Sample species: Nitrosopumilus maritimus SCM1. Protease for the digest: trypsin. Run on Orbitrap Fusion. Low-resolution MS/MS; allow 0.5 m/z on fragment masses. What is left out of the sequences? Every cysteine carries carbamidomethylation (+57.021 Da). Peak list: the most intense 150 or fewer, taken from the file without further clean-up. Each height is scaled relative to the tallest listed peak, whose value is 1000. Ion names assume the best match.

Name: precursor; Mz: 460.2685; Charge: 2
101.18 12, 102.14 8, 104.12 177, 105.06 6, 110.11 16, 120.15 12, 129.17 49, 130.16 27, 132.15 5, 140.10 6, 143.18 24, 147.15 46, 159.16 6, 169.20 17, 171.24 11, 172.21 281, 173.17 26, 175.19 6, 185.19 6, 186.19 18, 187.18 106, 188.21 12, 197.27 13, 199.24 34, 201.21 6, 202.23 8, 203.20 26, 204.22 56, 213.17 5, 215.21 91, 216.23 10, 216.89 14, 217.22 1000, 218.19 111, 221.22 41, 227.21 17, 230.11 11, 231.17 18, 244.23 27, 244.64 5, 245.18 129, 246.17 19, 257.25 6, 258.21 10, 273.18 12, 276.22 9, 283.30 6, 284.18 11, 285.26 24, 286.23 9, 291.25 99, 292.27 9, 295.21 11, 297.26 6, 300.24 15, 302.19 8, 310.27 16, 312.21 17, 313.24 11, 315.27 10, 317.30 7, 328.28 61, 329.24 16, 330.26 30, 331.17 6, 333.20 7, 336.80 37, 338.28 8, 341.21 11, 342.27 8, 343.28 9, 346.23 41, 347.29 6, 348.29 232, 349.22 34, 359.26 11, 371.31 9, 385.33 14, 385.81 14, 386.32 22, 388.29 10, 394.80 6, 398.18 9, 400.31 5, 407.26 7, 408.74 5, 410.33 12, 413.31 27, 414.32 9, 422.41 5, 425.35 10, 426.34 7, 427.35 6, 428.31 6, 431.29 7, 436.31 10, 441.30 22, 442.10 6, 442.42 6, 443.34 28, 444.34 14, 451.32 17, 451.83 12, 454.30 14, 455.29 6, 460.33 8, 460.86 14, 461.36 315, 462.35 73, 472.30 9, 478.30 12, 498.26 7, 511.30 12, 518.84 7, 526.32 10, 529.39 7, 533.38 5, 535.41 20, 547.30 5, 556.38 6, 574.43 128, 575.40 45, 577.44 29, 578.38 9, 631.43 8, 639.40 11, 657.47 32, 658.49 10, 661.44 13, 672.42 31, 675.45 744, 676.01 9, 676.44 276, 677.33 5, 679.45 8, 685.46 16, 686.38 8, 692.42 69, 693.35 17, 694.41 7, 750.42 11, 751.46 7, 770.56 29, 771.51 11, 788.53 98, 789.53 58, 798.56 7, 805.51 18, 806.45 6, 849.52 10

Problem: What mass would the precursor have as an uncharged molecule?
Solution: 918.522 Da, i.e. (m/z − 1.00728) × 2.

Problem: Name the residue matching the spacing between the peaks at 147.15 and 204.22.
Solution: The peaks are 57.07 apart, matching glycine (G) with residue mass 57.02.

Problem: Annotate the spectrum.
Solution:
m/z 147.15: y1+ +K
m/z 204.22: y2+ +G
m/z 291.25: y3+ +S
m/z 348.29: y4+ +G
m/z 574.43: y6+ +II
m/z 675.45: y7+ +T
m/z 788.53: y8+ +I
m/z 245.18: b2+ +MI
m/z 346.23: b3+ +T
m/z 129.17: y1-H2O+
m/z 187.18: y2-NH3+
m/z 330.26: y4-H2O+
m/z 443.34: y5-H2O+
m/z 657.47: y7-H2O+
m/z 770.56: y8-H2O+
m/z 328.28: b3-H2O+
m/z 441.30: b4-H2O+
m/z 217.22: a2+
m/z 575.40: y6+ 13C
m/z 658.49: y7-H2O+ 13C
m/z 771.51: y8-H2O+ 13C
m/z 789.53: y8+ 13C

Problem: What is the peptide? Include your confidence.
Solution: MITIIGSGK (almost certain)

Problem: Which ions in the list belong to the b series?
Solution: b2 and b3.

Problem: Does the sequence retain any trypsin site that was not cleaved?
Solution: No site was missed.

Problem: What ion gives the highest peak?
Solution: mz=217.22; ion=a2+; description=the first 2 residues (MI), charge 1+, minus CO

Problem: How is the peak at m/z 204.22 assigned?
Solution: You are looking at y2+ at m/z 204.22, which corresponds to the last 2 residues (GK), charge 1+.